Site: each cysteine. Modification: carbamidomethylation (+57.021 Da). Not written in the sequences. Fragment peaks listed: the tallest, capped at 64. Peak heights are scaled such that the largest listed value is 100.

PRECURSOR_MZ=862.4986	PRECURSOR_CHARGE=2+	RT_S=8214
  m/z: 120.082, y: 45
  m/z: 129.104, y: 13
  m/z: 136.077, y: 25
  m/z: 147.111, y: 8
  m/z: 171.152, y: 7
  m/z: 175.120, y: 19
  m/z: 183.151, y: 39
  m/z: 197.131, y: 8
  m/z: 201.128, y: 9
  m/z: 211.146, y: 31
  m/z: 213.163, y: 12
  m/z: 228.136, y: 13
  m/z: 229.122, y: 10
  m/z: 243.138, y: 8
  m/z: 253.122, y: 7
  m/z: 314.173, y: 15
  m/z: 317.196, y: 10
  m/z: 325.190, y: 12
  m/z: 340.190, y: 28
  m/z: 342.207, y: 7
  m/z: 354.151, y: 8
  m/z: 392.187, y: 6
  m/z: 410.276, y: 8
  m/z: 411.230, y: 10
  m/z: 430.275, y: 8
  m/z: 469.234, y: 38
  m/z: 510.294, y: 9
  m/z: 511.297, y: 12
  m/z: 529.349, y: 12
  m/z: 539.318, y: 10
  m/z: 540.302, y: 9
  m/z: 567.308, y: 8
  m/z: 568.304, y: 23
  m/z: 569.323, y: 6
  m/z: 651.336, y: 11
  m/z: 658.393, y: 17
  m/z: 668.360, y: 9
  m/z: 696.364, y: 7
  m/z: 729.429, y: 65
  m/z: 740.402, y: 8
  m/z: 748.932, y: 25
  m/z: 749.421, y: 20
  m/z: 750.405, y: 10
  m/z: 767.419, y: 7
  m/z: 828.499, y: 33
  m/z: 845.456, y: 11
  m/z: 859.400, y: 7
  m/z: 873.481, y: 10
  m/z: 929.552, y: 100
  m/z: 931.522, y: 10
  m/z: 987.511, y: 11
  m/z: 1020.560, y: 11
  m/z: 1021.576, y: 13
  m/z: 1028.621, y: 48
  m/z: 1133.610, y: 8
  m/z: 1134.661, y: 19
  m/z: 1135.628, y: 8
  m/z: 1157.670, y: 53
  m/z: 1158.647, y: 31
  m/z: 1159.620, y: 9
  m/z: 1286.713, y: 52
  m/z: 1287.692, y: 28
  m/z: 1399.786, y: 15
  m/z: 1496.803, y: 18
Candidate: GGLPLEEVTVAEVLAAR
Confidence: 99%
Also possible: none
Modifications: none; Calculated monoisotopic mass: 1722.9516 Da; Mass error: +18.0 ppm; Intensity explained: 60%; Protein match: Arylsulfatase A (ARSA, P15289); Species: Homo sapiens; Precursor neutral mass: 1722.983 Da
Ion assignments: 175.120 y(1) | 183.151 internal-LP-CO | 211.146 internal-LP | 213.163 internal-VL | 228.136 b(3) | 229.122 internal-EV | 243.138 internal-LE | 317.196 y(3) | 325.190 b(4) | 340.190 internal-PLE | 342.207 internal-EVL | 430.275 y(4) | 469.234 internal-PLEE | 529.349 y(5) | 567.308 b(6) | 568.304 internal-PLEEV | 658.393 y(6) | 696.364 b(7) | 729.429 y(7) | 740.402 y(14)-NH3^2 | 748.932 y(14)^2 | 828.499 y(8) | 929.552 y(9) | 1028.621 y(10) | 1157.670 y(11) | 1286.713 y(12) | 1399.786 y(13)

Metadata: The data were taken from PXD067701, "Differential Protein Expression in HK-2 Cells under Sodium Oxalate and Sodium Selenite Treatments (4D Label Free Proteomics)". The sample was taken from Homo sapiens. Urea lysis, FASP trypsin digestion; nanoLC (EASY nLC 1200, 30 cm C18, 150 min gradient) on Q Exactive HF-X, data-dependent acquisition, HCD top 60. Sample details: strain: HK-2; material: cells; treatment: sodium oxalate. The protein sample was treated with trypsin for digestion. MS/MS fragmentation: HCD.